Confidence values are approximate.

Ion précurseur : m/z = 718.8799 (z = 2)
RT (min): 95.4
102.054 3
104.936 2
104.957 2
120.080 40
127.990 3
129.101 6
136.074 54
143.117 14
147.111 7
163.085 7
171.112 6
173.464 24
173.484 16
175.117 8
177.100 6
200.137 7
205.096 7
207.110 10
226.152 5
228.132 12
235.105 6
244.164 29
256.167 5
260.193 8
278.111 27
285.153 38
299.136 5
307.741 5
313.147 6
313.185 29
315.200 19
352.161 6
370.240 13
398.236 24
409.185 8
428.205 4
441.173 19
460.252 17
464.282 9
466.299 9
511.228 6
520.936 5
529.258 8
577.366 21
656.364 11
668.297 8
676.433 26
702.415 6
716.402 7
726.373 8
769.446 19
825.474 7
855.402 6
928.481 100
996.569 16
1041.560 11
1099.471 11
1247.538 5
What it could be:
  [+43.0058]-AYYNILNQVAPK, fairly high
Elemental formula: C66H101N17O19
Bonds covered: 7 of 11
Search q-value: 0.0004
Measured neutral mass: 1435.745 Da
Order not fixed by the main ion series: A1-Y2, N4-I5, N7-V9
Fragment matches: 129.101 -> y1-H2O; 136.074 -> Y immonium; 147.111 -> y1; 226.152 -> y2-H2O; 244.164 -> y2; 278.111 -> b2; 315.200 -> y3; 441.173 -> b3; 656.364 -> y6; 668.297 -> b5; 769.446 -> y7; 996.569 -> y9

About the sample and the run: The sample material stems from Labeo rohita. Sample conditions: material: intestine tissue; treatment: vehicle (PBS injection); time: 48 hours post infection. Proteolysis was carried out with trypsin. For these measurements the instrument was Orbitrap Fusion and fragmentation was done by HCD.